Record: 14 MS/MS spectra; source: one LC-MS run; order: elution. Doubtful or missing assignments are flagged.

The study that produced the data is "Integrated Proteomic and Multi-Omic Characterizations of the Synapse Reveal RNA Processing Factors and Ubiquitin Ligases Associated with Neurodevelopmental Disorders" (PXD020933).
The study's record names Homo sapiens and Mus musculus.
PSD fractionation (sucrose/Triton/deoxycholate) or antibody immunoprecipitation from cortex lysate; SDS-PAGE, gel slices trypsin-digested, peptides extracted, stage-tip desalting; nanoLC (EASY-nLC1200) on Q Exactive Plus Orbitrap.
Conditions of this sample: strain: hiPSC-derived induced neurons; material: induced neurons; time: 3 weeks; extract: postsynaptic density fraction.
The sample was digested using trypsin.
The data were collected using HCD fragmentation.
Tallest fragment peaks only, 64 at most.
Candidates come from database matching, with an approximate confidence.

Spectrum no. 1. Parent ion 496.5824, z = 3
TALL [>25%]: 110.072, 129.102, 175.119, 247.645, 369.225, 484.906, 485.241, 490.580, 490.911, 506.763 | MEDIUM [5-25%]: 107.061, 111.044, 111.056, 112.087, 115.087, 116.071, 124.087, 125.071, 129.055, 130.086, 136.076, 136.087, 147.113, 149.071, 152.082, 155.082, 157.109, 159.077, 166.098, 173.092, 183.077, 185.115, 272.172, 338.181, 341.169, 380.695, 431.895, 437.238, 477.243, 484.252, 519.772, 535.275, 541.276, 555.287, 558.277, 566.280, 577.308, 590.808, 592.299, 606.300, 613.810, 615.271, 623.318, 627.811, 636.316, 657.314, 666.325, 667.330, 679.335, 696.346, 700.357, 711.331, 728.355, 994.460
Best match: [Acetyl]-ASREEIHEYRR (confidence 0.60)
Fragment annotation: 175.119 is y1, 247.645 is y3(2+), 623.318 is y4, 380.695 is y5(2+), 437.238 is y6(2+), 566.280 is y8(2+), 615.271 is b5, 728.355 is b6, 994.460 is b8, 657.314 is b10(2+), 157.109 is y1-18, 606.300 is y4-17, 679.335 is y10-17(2+), 183.077 is b2-18, 711.331 is b6-17, 173.092 is a2, 700.357 is a6, 490.580 is precursor-18(3+), 490.911 is precursor-17(3+), 110.072 is immonium H, 112.087 is immonium R-17, 136.076 is immonium Y

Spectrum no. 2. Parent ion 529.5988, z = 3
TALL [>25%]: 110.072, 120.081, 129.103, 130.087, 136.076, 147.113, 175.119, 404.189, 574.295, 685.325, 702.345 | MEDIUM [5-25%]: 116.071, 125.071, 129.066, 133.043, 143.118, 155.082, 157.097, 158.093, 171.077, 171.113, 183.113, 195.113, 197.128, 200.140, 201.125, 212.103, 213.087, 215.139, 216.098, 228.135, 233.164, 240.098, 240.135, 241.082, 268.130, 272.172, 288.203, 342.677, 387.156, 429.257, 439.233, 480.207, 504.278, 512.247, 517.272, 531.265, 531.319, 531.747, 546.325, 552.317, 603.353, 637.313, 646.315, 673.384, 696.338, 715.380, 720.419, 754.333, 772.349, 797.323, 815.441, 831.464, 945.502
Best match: [Acetyl]-TNEKEQLQGLNDR (confidence 0.90)
Mods: acetylation on the N-terminus | Elemental formula: C64H107N21O26 | Monoisotopic mass: 1585.7696 Da | Intensity explained: 36%
Fragment annotation: 175.119 is y1, 404.189 is y3, 517.272 is y4, 574.295 is y5, 702.345 is y6, 815.441 is y7, 387.156 is b3, 772.349 is b6, 158.093 is y1-17, 685.325 is y6-17, 342.677 is y6-18(2+), 240.098 is b2-18, 241.082 is b2-17, 754.333 is b6-18, 116.071 is a1

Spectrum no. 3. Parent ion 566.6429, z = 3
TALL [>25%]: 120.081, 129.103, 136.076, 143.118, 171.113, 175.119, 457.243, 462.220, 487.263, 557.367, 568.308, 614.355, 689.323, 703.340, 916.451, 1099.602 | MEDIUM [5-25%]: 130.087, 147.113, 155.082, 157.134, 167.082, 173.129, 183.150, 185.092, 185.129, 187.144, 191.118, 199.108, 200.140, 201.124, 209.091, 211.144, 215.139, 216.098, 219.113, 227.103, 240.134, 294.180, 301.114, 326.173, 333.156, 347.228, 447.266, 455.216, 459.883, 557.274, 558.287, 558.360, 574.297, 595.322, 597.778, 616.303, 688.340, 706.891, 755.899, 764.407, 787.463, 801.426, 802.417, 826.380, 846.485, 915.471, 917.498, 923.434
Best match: GLN[Deamidated]GQKPSGATEPITVK (confidence 0.98)
Mods: deamidation on N3 | Elemental formula: C73H124N20O26 | Monoisotopic mass: 1696.8996 Da | Intensity explained: 35%
Fragment annotation: 147.113 is y1, 347.228 is y3, 557.367 is y5, 787.463 is y7, 1099.602 is y11, 614.355 is y12(2+), 706.891 is y14(2+), 764.407 is y15(2+), 171.113 is b2, 129.103 is y1-18, 130.087 is y1-17, 755.899 is y15-17(2+), 143.118 is a2, 216.098 is int. SGA, 301.114 is int. N[Deamidated]GQ

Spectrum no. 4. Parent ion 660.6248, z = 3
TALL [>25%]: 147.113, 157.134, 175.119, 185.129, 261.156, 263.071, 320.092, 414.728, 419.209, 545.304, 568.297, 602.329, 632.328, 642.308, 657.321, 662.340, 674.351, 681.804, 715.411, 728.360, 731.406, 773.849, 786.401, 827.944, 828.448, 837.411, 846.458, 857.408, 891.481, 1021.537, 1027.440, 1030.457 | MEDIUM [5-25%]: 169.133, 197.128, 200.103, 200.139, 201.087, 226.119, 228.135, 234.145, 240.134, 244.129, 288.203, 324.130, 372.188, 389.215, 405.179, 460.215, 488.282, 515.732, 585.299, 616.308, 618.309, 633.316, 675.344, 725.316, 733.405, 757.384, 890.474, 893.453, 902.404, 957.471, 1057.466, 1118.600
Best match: M[Oxidation]N[Deamidated]GLPSPTHSAHC[Carbamidomethyl]SFYR via the M+1 peak (confidence 0.50)
Fragment annotation: 175.119 is y1, 1027.440 is y8, 681.804 is y11(2+), 725.316 is y12(2+), 773.849 is y13(2+), 263.071 is b2, 320.092 is b3

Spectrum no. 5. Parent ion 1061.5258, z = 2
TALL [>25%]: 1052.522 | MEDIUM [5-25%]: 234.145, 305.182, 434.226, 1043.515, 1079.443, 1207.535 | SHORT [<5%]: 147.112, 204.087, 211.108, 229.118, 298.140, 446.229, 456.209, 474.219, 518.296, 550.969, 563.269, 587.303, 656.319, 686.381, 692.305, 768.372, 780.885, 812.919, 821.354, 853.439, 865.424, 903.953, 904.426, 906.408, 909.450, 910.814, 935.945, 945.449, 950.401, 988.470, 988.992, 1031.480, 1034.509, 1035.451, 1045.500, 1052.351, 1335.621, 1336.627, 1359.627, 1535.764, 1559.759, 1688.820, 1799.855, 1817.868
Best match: [Acetyl]-VSSTGLSLKKEEEEEEASK (confidence 0.90)
Mods: acetylation on the N-terminus | Elemental formula: C88H148N22O38 | Monoisotopic mass: 2121.0325 Da | Intensity explained: 82% | Protein's organism: Homo sapiens
Fragment annotation: 147.112 is y1, 234.145 is y2, 305.182 is y3, 434.226 is y4, 563.269 is y5, 692.305 is y6, 821.354 is y7, 950.401 is y8, 1079.443 is y9, 1207.535 is y10, 1335.621 is y11, 1535.764 is y13, 768.372 is y13(2+), 853.439 is y15(2+), 903.953 is y16(2+), 229.118 is b2, 474.219 is b5, 587.303 is b6, 1688.820 is b15, 1817.868 is b16, 988.470 is b18(2+), 211.108 is b2-18, 298.140 is b3-18, 456.209 is b5-18, 656.319 is b7-18, 1799.855 is b16-18, 935.945 is b17-18(2+), 1052.522 is precursor-18(2+), 1336.627 is y11 13C

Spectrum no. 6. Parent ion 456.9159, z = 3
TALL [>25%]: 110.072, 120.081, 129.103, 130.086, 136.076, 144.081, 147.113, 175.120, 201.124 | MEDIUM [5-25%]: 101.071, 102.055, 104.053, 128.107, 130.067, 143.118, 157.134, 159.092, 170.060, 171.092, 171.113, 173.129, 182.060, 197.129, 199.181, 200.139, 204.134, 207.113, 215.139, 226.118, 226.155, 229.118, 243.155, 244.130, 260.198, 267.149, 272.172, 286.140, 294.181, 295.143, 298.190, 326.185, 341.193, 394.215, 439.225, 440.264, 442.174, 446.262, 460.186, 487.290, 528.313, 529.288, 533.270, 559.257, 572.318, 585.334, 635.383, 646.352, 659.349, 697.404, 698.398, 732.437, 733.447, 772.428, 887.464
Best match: [Acetyl]-LC[Carbamidomethyl]SGVLGTVVHGK (confidence 0.90)
Mods: acetylation on the N-terminus and carbamidomethylation on C2 | Elemental formula: C59H101N17O18S | Monoisotopic mass: 1367.7231 Da | Intensity explained: 28%
Fragment annotation: 147.113 is y1, 204.134 is y2, 341.193 is y3, 440.264 is y4, 697.404 is y7, 460.186 is b4, 559.257 is b5, 129.103 is y1-18, 130.086 is y1-17, 442.174 is b4-18, 128.107 is a1, 110.072 is immonium H

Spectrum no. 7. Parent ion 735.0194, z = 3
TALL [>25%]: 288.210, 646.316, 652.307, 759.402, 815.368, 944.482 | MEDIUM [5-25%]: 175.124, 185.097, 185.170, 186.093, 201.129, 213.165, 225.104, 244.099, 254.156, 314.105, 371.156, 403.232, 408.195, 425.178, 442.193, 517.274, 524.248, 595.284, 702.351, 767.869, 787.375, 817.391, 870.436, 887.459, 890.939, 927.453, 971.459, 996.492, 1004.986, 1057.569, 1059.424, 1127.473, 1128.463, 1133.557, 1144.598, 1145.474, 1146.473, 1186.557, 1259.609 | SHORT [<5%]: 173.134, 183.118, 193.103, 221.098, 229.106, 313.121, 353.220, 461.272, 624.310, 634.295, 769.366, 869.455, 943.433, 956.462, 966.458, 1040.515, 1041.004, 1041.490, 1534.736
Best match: HSAEVAGYQDSIGQLENDLR via the M+1 peak (confidence 0.85)
Mods: none | Elemental formula: C92H144N28O35 | Monoisotopic mass: 2201.0349 Da | Intensity explained: 56% | Protein's organism: Homo sapiens
Fragment annotation: 403.232 is y3, 517.274 is y4, 646.316 is y5, 759.402 is y6, 887.459 is y7, 944.482 is y8, 1057.569 is y9, 1144.598 is y10, 425.178 is b4, 524.248 is b5, 595.284 is b6, 652.307 is b7, 815.368 is b8, 943.433 is b9, 869.455 is y7-18, 870.436 is y7-17, 927.453 is y8-17, 634.295 is b7-18, 1127.473 is b11-18, 1128.463 is b11-17, 624.310 is a7, 787.375 is a8

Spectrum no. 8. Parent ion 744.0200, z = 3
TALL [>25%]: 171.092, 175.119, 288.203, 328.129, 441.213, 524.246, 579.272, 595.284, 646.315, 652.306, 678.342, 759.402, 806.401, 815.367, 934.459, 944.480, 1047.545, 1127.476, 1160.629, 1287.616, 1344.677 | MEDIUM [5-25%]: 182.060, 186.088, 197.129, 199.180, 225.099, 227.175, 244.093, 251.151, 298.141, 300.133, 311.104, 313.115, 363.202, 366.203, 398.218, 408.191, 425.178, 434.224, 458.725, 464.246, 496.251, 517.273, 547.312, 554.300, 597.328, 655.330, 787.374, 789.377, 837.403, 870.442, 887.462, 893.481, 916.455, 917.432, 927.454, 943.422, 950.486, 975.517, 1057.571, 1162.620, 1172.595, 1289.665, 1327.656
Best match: HSAEVAGYQDS[Formyl]IGQLENDLR (confidence 0.85)
Mods: formylation on S11 | Elemental formula: C93H144N28O36 | Monoisotopic mass: 2229.0298 Da | Intensity explained: 45% | Protein's organism: Homo sapiens
Fragment annotation: 175.119 is y1, 288.203 is y2, 517.273 is y4, 646.315 is y5, 759.402 is y6, 887.462 is y7, 944.480 is y8, 1057.571 is y9, 1172.595 is y10, 1287.616 is y11, 225.099 is b2, 425.178 is b4, 524.246 is b5, 595.284 is b6, 298.141 is b6(2+), 652.306 is b7, 815.367 is b8, 408.191 is b8(2+), 943.422 is b9, 870.442 is y7-17, 927.454 is y8-17, 496.251 is a5, 787.374 is a8, 186.088 is int. GQ, 244.093 is int. QD

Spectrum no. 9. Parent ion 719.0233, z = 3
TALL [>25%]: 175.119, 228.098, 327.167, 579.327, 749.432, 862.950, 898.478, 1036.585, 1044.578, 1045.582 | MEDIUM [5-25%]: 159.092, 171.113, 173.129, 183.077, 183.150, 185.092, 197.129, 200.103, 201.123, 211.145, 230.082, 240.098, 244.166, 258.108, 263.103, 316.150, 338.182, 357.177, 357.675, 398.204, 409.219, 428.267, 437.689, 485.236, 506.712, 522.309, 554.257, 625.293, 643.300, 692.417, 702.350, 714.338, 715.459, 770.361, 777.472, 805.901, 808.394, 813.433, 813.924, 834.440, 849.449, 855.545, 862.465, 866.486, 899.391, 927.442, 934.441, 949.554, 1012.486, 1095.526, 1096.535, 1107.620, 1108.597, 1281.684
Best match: [Delta:H(2)C(2)]-SNVASSAAC[Carbamidomethyl]SSASSLGLGLAYR (confidence 0.85)
Mods: an acetaldehyde adduct on the N-terminus and carbamidomethylation on C9 | Monoisotopic mass: 2154.0375 Da | Intensity explained: 50% | Protein's organism: Homo sapiens
Fragment annotation: 175.119 is y1, 338.182 is y2, 409.219 is y3, 522.309 is y4, 579.327 is y5, 692.417 is y6, 749.432 is y7, 949.554 is y9, 1036.585 is y10, 1107.620 is y11, 1281.684 is y13, 228.098 is b2, 327.167 is b3, 398.204 is b4, 485.236 is b5, 643.300 is b7, 714.338 is b8, 554.257 is b6-18, 625.293 is b7-18, 200.103 is a2, 171.113 is int. VA, 173.129 is int. SL-28, 201.123 is int. SL

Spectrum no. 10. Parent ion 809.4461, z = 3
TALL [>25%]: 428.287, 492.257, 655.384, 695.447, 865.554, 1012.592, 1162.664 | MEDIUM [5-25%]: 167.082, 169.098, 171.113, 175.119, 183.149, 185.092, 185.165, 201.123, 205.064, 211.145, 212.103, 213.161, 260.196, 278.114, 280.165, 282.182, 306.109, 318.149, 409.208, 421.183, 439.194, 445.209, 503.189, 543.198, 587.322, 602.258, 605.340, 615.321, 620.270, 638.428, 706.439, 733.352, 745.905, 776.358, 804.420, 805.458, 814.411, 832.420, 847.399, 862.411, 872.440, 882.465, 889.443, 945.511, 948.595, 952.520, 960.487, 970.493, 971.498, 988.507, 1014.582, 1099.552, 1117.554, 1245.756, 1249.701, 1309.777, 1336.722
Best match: IVSW[Dioxidation]SQVGVEPSIM[Oxidation]GIGPIPAIK (confidence 0.85)
Mods: dioxidation on W4 and oxidation on M14 | Elemental formula: C110H180N26O33S | Monoisotopic mass: 2425.2927 Da | Intensity explained: 60% | Protein's organism: Homo sapiens
Fragment annotation: 260.196 is y2, 428.287 is y4, 638.428 is y6, 695.447 is y7, 865.554 is y9, 1012.592 is y10, 655.384 is y13(2+), 213.161 is b2, 733.352 is b6, 832.420 is b7, 889.443 is b8, 988.507 is b9, 1117.554 is b10, 948.595 is y10-64, 1245.756 is y13-64, 282.182 is b3-18, 814.411 is b7-18, 970.493 is b9-18, 1099.552 is b10-18, 185.165 is a2, 167.082 is int. PS-18, 169.098 is int. PA, 171.113 is int. GI, 183.149 is int. PI-28, 185.092 is int. PS, 201.123 is int. SI, 205.064 is int. M[Oxidation]G, 211.145 is int. PI, 278.114 is int. SW[Dioxidation]-28, 306.109 is int. SW[Dioxidation], 318.149 is int. IM[Oxidation]G, 615.321 is int. PSIM[Oxidation]GI, 971.498 is b9-18 13C

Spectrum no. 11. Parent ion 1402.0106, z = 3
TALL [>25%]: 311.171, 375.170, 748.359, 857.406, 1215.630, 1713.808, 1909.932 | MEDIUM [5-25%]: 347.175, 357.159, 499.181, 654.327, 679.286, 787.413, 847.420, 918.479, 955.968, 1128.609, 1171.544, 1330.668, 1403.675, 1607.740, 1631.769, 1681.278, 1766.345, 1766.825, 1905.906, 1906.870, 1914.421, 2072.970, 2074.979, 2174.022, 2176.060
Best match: M[Oxidation]NIPTVGIVDTNC[Carbamidomethyl]NPC[Carbamidomethyl]LITYPVPGNDDSPLAVHLYC[Carbamidomethyl]R via the M+2 peak (confidence 0.75); M[Oxidation]NIPTVGIVDTN[Deamidated]C[Carbamidomethyl]NPC[Carbamidomethyl]LITYPVPGNDDSPLAVHLYC[Carbamidomethyl]R via the M+1 peak (confidence 0.10)
Deamidation and a 13C precursor both add about 1 Da.
Protein's organism: Homo sapiens
Fragment annotation (best match): 748.359 is y5, 847.420 is y6, 918.479 is y7, 1128.609 is y9, 1215.630 is y10, 1330.668 is y11, 1713.808 is y15, 857.406 is y15(2+), 1909.932 is y17, 2072.970 is y18, 2174.022 is y19, 1914.421 is y34(2+), 375.170 is b3, 1905.906 is y34-17(2+), 311.171 is b3-64, 357.159 is b3-18, 654.327 is b6-18, 347.175 is a3, 499.181 is int. PGNDD

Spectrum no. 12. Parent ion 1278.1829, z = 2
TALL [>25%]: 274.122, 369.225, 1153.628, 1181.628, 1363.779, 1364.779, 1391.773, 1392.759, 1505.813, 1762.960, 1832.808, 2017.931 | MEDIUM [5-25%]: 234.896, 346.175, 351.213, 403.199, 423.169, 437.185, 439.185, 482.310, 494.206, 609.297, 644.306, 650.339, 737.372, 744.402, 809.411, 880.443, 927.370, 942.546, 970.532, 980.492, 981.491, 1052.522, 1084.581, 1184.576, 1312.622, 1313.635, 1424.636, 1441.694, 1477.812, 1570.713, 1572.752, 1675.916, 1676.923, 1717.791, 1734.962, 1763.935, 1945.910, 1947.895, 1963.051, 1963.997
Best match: FSTSGLSISGLNPLPNPS[Formyl]YLLPPR (confidence 0.35)
Fragment annotation: 369.225 is y3, 482.310 is y4, 970.532 is y8, 1084.581 is y9, 1181.628 is y10, 1391.773 is y12, 1505.813 is y13, 1675.916 is y15, 1762.960 is y16, 1963.051 is y18, 880.443 is b9, 351.213 is y3-18, 744.402 is y13-18(2+), 1676.923 is y15 13C

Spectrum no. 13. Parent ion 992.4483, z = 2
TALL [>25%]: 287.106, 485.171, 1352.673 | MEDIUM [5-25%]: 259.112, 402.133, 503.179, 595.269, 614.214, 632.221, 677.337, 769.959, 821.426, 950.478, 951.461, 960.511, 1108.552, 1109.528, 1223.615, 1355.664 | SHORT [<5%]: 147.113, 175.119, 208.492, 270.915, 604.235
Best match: [Delta:H(2)C(2)]-MEDTEPFSAELLSAMMR (confidence 0.85)
Mods: an acetaldehyde adduct on the N-terminus | Monoisotopic mass: 1982.8788 Da | Intensity explained: 80%
Fragment annotation: 175.119 is y1, 595.269 is y5, 821.426 is y7, 950.478 is y8, 1108.552 is y10, 1352.673 is y12, 287.106 is b2, 402.133 is b3, 503.179 is b4, 632.221 is b5, 485.171 is b4-18, 614.214 is b5-18, 259.112 is a2

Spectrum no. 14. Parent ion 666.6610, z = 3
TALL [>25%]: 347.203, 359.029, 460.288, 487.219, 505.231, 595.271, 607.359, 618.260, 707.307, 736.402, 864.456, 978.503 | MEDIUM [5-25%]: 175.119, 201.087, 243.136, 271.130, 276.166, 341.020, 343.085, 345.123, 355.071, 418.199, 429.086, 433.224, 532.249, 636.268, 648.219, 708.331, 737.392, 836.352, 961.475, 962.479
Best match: [Acetyl]-LDFSMAEALNQEFLATR (confidence 0.90)
Mods: acetylation on the N-terminus | Elemental formula: C88H136N22O29S | Monoisotopic mass: 1996.9564 Da | Intensity explained: 73%
Fragment annotation: 175.119 is y1, 276.166 is y2, 347.203 is y3, 460.288 is y4, 607.359 is y5, 736.402 is y6, 864.456 is y7, 978.503 is y8, 271.130 is b2, 418.199 is b3, 505.231 is b4, 636.268 is b5, 707.307 is b6, 836.352 is b7, 961.475 is y8-17, 487.219 is b4-18, 618.260 is b5-18, 243.136 is a2, 201.087 is int. AE, 962.479 is y8-17 13C